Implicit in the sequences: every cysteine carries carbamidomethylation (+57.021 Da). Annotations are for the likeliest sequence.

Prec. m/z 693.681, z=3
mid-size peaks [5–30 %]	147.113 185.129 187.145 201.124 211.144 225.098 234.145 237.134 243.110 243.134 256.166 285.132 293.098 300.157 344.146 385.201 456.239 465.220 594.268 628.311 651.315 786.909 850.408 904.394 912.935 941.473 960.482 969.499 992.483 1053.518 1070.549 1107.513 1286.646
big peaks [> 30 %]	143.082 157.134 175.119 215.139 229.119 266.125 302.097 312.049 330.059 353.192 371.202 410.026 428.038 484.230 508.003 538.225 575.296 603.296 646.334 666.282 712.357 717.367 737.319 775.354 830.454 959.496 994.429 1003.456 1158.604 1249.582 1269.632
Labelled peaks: 717.367: y7, 646.334: y6, 575.296: y5, 371.202: y3, 1158.604: y11, 830.454: y8, 302.097: int. DDA, 143.082: b2, 353.192: y3-H2O, 712.357: y13++, 1269.632: y12-NH3, 959.496: y9, 1249.582: b12, 1286.646: y12, 234.145: y2, 992.483: b10, 344.146: int. IDD, 465.220: int. HQAQ, 256.166: b3, 147.113: y1, 300.157: int. AID
Proposed sequence: AAIDDAVHQAQELAAGFHSK
P(correct): 99%
Modified residues: none
Intensity explained: 41%
Cleavages seen: 14 of 19

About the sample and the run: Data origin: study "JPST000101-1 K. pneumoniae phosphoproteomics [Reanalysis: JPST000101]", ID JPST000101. The biological source of the sample is Klebsiella pneumoniae. Conditions of this sample: extract: phosphopeptide enrichment. Proteins were cut into peptides with trypsin. The experiment used TripleTOF 5600 as its mass spectrometer.